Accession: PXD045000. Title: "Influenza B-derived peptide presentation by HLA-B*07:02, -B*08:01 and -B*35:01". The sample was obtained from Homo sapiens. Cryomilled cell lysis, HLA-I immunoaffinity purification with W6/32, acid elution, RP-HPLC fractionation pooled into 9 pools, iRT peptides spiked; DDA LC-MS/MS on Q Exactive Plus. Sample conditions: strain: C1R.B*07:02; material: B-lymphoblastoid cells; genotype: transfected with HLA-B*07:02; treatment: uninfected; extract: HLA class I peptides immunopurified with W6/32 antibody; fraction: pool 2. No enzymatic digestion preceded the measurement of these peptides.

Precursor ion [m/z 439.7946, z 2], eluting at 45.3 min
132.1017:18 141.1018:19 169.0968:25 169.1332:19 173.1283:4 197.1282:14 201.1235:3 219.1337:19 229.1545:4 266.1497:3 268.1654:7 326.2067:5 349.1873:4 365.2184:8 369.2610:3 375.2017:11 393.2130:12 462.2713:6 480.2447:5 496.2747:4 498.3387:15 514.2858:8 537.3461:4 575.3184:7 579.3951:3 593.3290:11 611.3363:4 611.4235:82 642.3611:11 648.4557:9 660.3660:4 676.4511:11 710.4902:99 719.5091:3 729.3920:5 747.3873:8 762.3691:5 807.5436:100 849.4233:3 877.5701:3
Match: APVIRPII - 0.99
Theoretical neutral mass: 877.5749 Da
Mass error: -0.3 ppm
Intensity explained: 71%
Cleavages seen: 6 of 7
Protein match: RNA-binding protein 42 (RBM42, Q9BTD8)
Protein's organism: Homo sapiens
Stretches of unproven order: P6-I7
Peak annotations: 132.1017 y(1), 498.3387 y(4), 611.4235 y(5), 710.4902 y(6), 807.5436 y(7), 169.0968 b(2), 268.1654 b(3), 537.3461 b(5), 141.1018 a(2), 169.1332 PV-CO internal, 197.1282 PV internal, 369.2610 VIR internal, 676.4511 PVIRPI internal
Likely co-fragmented peptide: APVPPPTSL, charge 2, m/z 439.75; its peaks: 219.1337 y(2), 365.2184 b(4), 462.2713 b(5), 514.2858 y(5), 611.3363 y(6), 660.3660 b(7)